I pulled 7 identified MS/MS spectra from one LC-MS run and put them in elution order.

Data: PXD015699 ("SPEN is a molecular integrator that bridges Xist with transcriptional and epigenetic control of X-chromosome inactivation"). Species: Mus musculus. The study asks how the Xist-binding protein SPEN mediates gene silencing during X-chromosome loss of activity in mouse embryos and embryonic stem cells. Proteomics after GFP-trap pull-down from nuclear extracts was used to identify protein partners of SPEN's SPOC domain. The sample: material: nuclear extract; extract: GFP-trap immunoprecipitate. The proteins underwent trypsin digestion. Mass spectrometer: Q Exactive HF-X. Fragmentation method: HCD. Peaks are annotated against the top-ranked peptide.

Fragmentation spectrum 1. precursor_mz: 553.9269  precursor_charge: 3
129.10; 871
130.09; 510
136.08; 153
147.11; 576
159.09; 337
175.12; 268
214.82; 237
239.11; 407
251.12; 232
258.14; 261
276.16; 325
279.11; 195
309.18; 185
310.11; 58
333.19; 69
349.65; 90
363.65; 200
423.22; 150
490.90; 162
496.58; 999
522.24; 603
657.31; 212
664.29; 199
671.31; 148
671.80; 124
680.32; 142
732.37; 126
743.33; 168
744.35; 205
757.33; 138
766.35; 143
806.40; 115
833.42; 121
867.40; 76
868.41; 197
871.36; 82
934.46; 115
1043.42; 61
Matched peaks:
- y1, 147.11
- y2, 333.19
- y4²⁺, 309.18
- y5, 732.37
- y6, 833.42
- y7, 934.46
- y11²⁺, 744.35
- y11³⁺, 496.58
- b3, 310.11
- b6²⁺, 363.65
- b9, 1043.42
- b11²⁺, 664.29
- b12²⁺, 757.33
- y1-H2O, 129.10
- y1-NH3, 130.09
- W immonium, 159.09
Proposed sequence: GDHRMETTDRQWK
Match confidence: confident, 99%
PTMs: none | Molecular formula: C68H106N24O23S | Order not fixed by the main ion series: G1-D2, R4-E6, R10-Q11

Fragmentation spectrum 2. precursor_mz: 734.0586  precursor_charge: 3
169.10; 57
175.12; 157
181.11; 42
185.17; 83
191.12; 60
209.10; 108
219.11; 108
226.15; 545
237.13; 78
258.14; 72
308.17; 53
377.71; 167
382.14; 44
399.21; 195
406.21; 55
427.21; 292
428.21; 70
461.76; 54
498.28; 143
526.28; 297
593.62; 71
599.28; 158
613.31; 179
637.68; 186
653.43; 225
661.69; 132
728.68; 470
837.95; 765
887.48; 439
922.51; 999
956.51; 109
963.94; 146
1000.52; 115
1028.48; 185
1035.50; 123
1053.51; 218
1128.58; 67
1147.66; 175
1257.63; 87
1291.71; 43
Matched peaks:
- y1, 175.12
- y8²⁺, 377.71
- y10, 922.51
- y10²⁺, 461.76
- y12, 1147.66
- y14, 1291.71
- y18²⁺, 837.95
- y19²⁺, 887.48
- y20³⁺, 637.68
- b2, 219.11
- b4, 427.21
- b5, 526.28
- b6, 613.31
- b11, 1053.51
- b11-H2O, 1035.50
- a2, 191.12
- a4, 399.21
- a5, 498.28
- internal PA, 169.10
- internal AH-CO, 181.11
- internal AH, 209.10
- internal PK, 226.15
- internal HV, 237.13
- internal AHV, 308.17
Proposed sequence: FAAHVSPAQGSPKPAPAASPGVR
Match confidence: probable, 90%
PTMs: none | Molecular formula: C98H154N30O28 | Order not fixed by the main ion series: F1-A2, P7-Q9, G10-S11, P12-K13, P14-A15, P16-V22

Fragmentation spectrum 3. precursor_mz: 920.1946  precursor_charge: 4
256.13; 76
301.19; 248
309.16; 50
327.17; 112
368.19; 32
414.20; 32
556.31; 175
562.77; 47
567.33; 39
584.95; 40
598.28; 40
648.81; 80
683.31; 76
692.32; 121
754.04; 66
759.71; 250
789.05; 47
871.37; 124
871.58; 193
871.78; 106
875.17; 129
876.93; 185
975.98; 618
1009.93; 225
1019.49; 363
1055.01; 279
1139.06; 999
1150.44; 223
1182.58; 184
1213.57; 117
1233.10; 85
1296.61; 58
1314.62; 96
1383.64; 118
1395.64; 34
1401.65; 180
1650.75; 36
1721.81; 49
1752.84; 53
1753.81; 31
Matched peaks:
- y3, 301.19
- y6, 556.31
- y17, 1752.84
- y17²⁺, 876.93
- y17³⁺, 584.95
- y19²⁺, 975.98
- y20²⁺, 1019.49
- y21²⁺, 1055.01
- y23²⁺, 1139.06
- y23³⁺, 759.71
- y24²⁺, 1182.58
- y25²⁺, 1233.10
- b6, 567.33
- b12, 1213.57
- b13, 1314.62
- b14, 1401.65
- b11-H2O²⁺, 562.77
- b12-H2O²⁺, 598.28
- b13-H2O, 1296.61
- b13-H2O²⁺, 648.81
- b14-H2O²⁺, 692.32
- internal SPA, 256.13
- internal TPQ-H2O, 309.16
- internal TPQ, 327.17
- internal PAAQ, 368.19
- internal TPQS, 414.20
Proposed sequence: AKPAAQSEEETATSPAASPTPQSAERSPSQEPSAPGK
Match confidence: probable, 90%
PTMs: none | Molecular formula: C152H245N45O61 | Order not fixed by the main ion series: A1-Q6, S7-A12, P15-A16, P19-T20, P21-E31, P32-A34, P35-K37

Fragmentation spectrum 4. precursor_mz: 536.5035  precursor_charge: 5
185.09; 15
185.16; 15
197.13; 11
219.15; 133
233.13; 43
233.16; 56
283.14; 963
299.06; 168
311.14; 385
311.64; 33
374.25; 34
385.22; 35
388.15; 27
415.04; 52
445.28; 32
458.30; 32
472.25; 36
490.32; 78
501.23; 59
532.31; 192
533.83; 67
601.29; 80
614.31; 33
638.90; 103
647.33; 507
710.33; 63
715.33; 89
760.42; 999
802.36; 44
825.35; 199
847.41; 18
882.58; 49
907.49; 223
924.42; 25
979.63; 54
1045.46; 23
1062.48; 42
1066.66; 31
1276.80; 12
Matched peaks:
- y4, 458.30
- y8, 882.58
- y9, 979.63
- y9²⁺, 490.32
- y10, 1066.66
- y10²⁺, 533.83
- y12, 1276.80
- y12²⁺, 638.90
- b3, 385.22
- b4, 472.25
- b5, 601.29
- b6, 715.33
- b7, 802.36
- b9, 1062.48
- b9-NH3, 1045.46
Proposed sequence: RLDSENSPYLNLPISPPAKKPLTK
Match confidence: probable, 90%
PTMs: none | Molecular formula: C121H200N32O36 | Order not fixed by the main ion series: R1-D3, P8-Y9, L10-L12, P13-I14, P17-K20, P21-K24
Looks chimeric with: YFIDSANLK (2+), giving b2 311.14, y4 445.28, y5 532.31, y6 647.33, y7 760.42, y8 907.49

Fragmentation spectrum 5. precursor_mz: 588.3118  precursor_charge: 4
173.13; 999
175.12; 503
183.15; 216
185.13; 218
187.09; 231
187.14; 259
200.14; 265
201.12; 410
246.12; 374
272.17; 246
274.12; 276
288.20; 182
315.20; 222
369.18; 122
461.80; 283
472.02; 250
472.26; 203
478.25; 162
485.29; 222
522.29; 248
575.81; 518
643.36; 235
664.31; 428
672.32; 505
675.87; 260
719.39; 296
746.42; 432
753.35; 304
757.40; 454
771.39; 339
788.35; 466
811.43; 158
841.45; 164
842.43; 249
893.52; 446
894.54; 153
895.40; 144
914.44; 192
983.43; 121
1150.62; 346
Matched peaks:
- y6, 811.43
- y9, 1150.62
- y9²⁺, 575.81
- y11²⁺, 675.87
- y12²⁺, 719.39
- b6, 672.32
- b7, 771.39
- b8, 842.43
Proposed sequence: KEGEIDVAASSIPELERHIEK
Match confidence: probable, 90%
PTMs: none | Molecular formula: C101H168N28O36 | Order not fixed by the main ion series: K1-D6, S11-I12, P13-L15, E16-K21

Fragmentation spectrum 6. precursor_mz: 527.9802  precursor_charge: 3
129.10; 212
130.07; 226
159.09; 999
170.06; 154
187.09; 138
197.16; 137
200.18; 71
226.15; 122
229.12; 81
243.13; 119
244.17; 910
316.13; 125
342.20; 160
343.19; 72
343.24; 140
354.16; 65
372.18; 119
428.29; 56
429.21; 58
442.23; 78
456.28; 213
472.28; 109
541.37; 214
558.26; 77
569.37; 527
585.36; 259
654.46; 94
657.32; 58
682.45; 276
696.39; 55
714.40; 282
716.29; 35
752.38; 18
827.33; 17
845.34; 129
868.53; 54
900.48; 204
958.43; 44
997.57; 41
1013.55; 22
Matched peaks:
- y2, 244.17
- y3, 343.24
- y4, 472.28
- y5, 585.36
- y6, 714.40
- y7, 900.48
- y8, 1013.55
- b4, 456.28
- b5, 569.37
- b6, 682.45
- b7, 868.53
- b8, 997.57
- y1-H2O, 129.10
- y2-H2O, 226.15
- y6-H2O, 696.39
- y7-NH3²⁺, 442.23
- a2, 200.18
- a4, 428.29
- a5, 541.37
- a6, 654.46
- internal DL, 229.12
- internal EI, 243.13
- internal WE, 316.13
- internal DLI, 342.20
- internal EIE-H2O, 354.16
- internal EIE, 372.18
- internal IWE, 429.21
- internal WEIE, 558.26
- W immonium, 159.09
Proposed sequence: KVDLIIWEIEVPK
Match confidence: confident, 99%
PTMs: none | Molecular formula: C76H124N16O20 | Order not fixed by the main ion series: K1-L4, P12-K13

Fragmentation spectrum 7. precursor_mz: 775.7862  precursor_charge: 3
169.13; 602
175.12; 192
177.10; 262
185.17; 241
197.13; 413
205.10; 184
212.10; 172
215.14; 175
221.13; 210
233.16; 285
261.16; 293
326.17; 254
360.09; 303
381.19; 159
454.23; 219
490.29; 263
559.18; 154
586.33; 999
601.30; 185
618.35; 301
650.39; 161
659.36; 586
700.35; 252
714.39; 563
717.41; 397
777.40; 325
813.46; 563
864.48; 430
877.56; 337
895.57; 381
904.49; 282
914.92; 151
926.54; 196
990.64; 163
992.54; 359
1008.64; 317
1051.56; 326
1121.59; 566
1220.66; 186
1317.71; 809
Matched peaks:
- y4, 490.29
- y5, 618.35
- y6, 717.41
- y7, 864.48
- y8, 992.54
- y9, 1121.59
- y10, 1220.66
- y11, 1317.71
- y11²⁺, 659.36
- b9, 895.57
- b10, 1008.64
- b9-H2O, 877.56
- b10-H2O, 990.64
- a2, 185.17
- internal PV-CO, 169.13
- internal PV, 197.13
- internal TL, 215.14
- internal PVE, 326.17
- internal PVEQ, 454.23
Proposed sequence: VLKPLLSGSIPVEQFVQTLEK
Match confidence: probable, 90%
PTMs: none | Molecular formula: C108H181N25O31 | Order not fixed by the main ion series: V1-S9, T18-K21